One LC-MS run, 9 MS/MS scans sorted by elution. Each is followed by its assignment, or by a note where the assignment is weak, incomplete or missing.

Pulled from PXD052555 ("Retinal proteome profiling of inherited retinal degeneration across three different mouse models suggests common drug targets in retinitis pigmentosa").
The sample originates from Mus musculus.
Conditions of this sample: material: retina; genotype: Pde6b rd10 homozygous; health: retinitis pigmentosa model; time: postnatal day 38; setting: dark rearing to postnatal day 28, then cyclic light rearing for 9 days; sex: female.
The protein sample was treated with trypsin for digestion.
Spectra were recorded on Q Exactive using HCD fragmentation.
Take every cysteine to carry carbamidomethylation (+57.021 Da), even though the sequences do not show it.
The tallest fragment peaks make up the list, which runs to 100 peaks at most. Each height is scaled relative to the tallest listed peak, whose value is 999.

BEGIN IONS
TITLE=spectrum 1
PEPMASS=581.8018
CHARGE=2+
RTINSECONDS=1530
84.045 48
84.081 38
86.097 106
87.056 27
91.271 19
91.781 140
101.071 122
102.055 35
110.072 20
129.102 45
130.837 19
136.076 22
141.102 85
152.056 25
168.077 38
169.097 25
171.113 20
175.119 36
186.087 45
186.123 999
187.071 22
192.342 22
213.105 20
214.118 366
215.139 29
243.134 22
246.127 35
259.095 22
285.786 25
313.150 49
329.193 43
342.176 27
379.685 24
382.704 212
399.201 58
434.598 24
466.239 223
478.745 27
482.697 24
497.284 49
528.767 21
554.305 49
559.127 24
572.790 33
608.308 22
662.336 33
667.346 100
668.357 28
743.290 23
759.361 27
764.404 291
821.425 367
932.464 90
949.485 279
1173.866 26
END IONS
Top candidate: KGSATYRDHK (prob. 30%)
Fragment annotation: 399.201 [y3]; 186.123 [b2]; 608.308 [b6]; 764.404 [b7]; 382.704 [b7++]; 129.102 [y1-H2O]; 169.097 [b2-NH3]; 214.118 [b5-H2O++]; 572.790 [prec-H2O++]; 84.081 [imm K-NH3]; 110.072 [imm H]; 136.076 [imm Y]

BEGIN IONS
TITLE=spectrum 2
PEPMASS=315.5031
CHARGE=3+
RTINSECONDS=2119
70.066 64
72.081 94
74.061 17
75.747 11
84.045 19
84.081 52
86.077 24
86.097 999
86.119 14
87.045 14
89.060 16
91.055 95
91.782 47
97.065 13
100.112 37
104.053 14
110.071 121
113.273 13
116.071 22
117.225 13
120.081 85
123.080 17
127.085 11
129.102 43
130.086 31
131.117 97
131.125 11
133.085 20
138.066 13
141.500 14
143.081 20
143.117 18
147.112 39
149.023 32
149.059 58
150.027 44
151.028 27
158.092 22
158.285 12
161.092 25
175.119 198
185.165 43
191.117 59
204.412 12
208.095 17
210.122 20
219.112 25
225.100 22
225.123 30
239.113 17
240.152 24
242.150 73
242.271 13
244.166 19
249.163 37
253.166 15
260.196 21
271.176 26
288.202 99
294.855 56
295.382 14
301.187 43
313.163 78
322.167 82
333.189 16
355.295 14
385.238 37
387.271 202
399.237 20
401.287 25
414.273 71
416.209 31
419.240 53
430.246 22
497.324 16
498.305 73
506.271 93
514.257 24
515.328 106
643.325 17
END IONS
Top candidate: LSTHSPFR (prob. 98%)
Modified residues: none
Monoisotopic mass: 943.4876 Da
Fragment annotation: 175.119 [y1]; 419.240 [y3]; 210.122 [y3++]; 506.271 [y4]; 643.325 [y5]; 322.167 [y5++]; 416.209 [y7++]; 158.092 [y1-NH3]; 313.163 [y5-H2O++]; 225.100 [int(HS)]; 239.113 [int(TH)]; 70.066 [imm P]; 74.061 [imm T]; 86.097 [imm L/I]; 110.071 [imm H]; 120.081 [imm F]

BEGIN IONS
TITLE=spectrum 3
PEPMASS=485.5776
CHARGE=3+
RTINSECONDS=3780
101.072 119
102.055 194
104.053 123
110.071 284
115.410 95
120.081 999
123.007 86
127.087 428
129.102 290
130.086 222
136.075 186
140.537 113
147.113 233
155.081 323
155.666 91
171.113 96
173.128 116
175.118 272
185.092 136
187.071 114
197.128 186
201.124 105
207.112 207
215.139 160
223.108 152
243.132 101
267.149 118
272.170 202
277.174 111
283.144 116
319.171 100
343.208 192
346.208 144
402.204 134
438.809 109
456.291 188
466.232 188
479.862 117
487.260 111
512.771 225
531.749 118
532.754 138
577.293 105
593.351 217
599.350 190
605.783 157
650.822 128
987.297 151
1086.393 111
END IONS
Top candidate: GPFEGPNYHIAPR (prob. 99%)
Modified residues: none
Monoisotopic mass: 1453.7102 Da
Fragment annotation: 175.118 [y1]; 272.170 [y2]; 343.208 [y3]; 456.291 [y4]; 593.351 [y5]; 512.771 [y9++]; 577.293 [y10++]; 650.822 [y11++]; 155.081 [b2]; 127.087 [a2]; 187.071 [int(EG)]; 102.055 [imm E]; 110.071 [imm H]; 120.081 [imm F]; 136.075 [imm Y]

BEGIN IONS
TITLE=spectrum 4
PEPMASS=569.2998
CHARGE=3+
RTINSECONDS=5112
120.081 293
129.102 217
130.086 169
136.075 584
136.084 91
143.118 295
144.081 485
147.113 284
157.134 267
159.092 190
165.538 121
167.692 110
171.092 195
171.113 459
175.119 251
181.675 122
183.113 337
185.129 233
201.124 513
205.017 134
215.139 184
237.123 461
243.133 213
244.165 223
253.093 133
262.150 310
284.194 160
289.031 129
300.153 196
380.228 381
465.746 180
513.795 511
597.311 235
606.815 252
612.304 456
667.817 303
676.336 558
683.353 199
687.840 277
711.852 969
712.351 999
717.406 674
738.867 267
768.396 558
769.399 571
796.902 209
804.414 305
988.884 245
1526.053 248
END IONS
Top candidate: VAIAQFSDDVRLESR (prob. 99%)
Modified residues: none
Monoisotopic mass: 1704.8795 Da
Fragment annotation: 175.119 [y1]; 262.150 [y2]; 380.228 [y6++]; 612.304 [y10++]; 676.336 [y11++]; 711.852 [y12++]; 768.396 [y13++]; 171.113 [b2]; 284.194 [b3]; 667.817 [y11-NH3++]; 143.118 [a2]; 120.081 [imm F]; 712.351 [y12++ isotope]

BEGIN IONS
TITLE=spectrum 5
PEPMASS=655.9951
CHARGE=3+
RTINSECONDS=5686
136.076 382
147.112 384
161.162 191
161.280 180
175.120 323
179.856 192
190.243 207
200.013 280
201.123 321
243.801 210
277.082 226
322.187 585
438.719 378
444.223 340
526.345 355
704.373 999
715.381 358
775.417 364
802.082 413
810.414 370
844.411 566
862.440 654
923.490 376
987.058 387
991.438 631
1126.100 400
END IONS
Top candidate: SRADLTAEM[Oxidation]ISAPLGDFR (prob. 90%)
Modified residues: oxidation on M9
Monoisotopic mass: 1964.9626 Da
Fragment annotation: 175.120 [y1]; 322.187 [y2]; 704.373 [y6]; 775.417 [y7]; 862.440 [y8]; 715.381 [b7]; 844.411 [b8]; 991.438 [b9]; 201.123 [int(IS)]

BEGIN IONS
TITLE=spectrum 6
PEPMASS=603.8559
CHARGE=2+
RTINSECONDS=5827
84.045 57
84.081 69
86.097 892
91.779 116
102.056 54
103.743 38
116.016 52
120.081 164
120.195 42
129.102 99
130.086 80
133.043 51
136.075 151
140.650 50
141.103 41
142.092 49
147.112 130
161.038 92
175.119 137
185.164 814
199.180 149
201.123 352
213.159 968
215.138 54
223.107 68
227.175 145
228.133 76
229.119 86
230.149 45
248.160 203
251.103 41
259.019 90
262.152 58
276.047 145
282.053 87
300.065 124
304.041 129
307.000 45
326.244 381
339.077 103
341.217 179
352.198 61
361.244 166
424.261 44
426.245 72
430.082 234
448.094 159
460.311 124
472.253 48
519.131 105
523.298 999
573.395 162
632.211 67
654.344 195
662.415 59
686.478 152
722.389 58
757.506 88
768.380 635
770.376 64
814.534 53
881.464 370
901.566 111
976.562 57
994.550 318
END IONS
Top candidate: LVLLNMPGPPR (prob. 99%)
Modified residues: none
Monoisotopic mass: 1205.6954 Da
Fragment annotation: 175.119 [y1]; 426.245 [y4]; 523.298 [y5]; 262.152 [y5++]; 654.344 [y6]; 768.380 [y7]; 881.464 [y8]; 994.550 [y9]; 213.159 [b2]; 326.244 [b3]; 352.198 [y3-NH3]; 185.164 [a2]; 199.180 [int(LL-CO)]; 227.175 [int(LL)]; 228.133 [int(LN)]; 341.217 [int(LLN)]; 86.097 [imm L/I]

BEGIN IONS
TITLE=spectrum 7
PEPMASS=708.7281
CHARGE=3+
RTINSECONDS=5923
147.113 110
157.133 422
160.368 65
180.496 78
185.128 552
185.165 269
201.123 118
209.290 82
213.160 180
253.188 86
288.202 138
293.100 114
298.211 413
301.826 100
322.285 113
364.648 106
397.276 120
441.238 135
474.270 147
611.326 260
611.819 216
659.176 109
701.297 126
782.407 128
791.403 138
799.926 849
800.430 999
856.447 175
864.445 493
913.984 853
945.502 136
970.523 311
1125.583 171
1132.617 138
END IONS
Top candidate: ALIVEPSRELAEQTLNNVK (prob. 90%)
Modified residues: none
Monoisotopic mass: 2123.1586 Da
Fragment annotation: 147.113 [y1]; 474.270 [y4]; 945.502 [y8]; 799.926 [y14++]; 864.445 [y15++]; 913.984 [y16++]; 970.523 [y17++]; 185.128 [b2]; 298.211 [b3]; 397.276 [b4]; 791.403 [y14-NH3++]; 157.133 [a2]; 185.165 [int(IV-CO)]; 213.160 [int(IV)]; 800.430 [y14++ isotope]

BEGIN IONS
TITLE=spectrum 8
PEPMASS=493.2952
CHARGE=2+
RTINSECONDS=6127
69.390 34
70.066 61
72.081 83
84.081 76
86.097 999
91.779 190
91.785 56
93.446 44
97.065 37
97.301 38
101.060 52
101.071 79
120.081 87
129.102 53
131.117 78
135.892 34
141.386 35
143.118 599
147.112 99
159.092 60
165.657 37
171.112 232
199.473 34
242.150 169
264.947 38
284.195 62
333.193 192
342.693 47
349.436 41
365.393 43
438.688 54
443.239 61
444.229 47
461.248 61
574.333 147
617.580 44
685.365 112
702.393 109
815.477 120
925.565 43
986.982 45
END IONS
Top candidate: GLLQLQWK (prob. 99%)
Modified residues: none
Monoisotopic mass: 984.5757 Da
Fragment annotation: 147.112 [y1]; 333.193 [y2]; 461.248 [y3]; 574.333 [y4]; 702.393 [y5]; 815.477 [y6]; 171.112 [b2]; 284.195 [b3]; 129.102 [y1-H2O]; 443.239 [y3-H2O]; 444.229 [y3-NH3]; 685.365 [y5-NH3]; 143.118 [a2]; 242.150 [int(LQ)]; 84.081 [imm K-NH3]; 86.097 [imm L/I]; 101.071 [imm Q]; 159.092 [imm W]

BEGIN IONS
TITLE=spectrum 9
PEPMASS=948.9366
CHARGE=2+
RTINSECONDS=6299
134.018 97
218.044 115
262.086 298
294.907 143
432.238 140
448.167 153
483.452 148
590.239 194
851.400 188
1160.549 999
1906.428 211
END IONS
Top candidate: NM[Oxidation]WAAFPPDVGGNVDYK (prob. 90%)
Modified residues: oxidation on M2
Monoisotopic mass: 1895.8512 Da
Fragment annotation: 1160.549 [y11]; 262.086 [b2]; 448.167 [b3]; 590.239 [b5]